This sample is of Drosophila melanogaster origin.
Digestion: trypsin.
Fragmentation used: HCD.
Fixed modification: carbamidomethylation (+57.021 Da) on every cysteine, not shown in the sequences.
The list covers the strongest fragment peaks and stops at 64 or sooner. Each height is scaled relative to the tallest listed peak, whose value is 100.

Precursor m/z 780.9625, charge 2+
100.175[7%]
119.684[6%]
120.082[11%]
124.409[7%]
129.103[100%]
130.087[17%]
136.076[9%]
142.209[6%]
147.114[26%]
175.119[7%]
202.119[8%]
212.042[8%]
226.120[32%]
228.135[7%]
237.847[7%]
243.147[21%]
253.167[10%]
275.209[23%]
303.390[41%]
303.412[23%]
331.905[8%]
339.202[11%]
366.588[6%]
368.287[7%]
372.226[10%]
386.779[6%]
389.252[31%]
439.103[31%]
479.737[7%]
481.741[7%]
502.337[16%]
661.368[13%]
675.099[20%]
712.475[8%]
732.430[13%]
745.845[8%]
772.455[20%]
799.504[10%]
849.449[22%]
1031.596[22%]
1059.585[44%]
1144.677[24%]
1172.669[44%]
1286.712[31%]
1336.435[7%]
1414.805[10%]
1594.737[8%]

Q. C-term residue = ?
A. Lysine, i.e. K.

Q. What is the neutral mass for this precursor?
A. The m/z less the proton mass (1.00728), all multiplied by 2, is 1559.910 Da.

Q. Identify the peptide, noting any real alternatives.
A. LREYVTSPIINKK 99%

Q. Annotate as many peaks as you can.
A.
| m/z | ion |
|---|---|
| 147.114 | y1 |
| 275.209 | y2 |
| 389.252 | y3 |
| 502.337 | y4 |
| 712.475 | y6 |
| 799.504 | y7 |
| 661.368 | b5 |
| 849.449 | b7 |
| 1059.585 | b9 |
| 1172.669 | b10 |
| 1286.712 | b11 |
| 1414.805 | b12 |
| 129.103 | y1-H2O |
| 130.087 | y1-NH3 |
| 372.226 | y3-NH3 |
| 1144.677 | y10-H2O |
| 253.167 | b2-NH3 |
| 1031.596 | a9 |
| 772.455 | precursor-NH3++ |
| 228.135 | internal-IN |
| 243.147 | internal-NK |
| 136.076 | immonium Y |

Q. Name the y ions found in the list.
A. y1, y2, y3, y4, y6 and y7.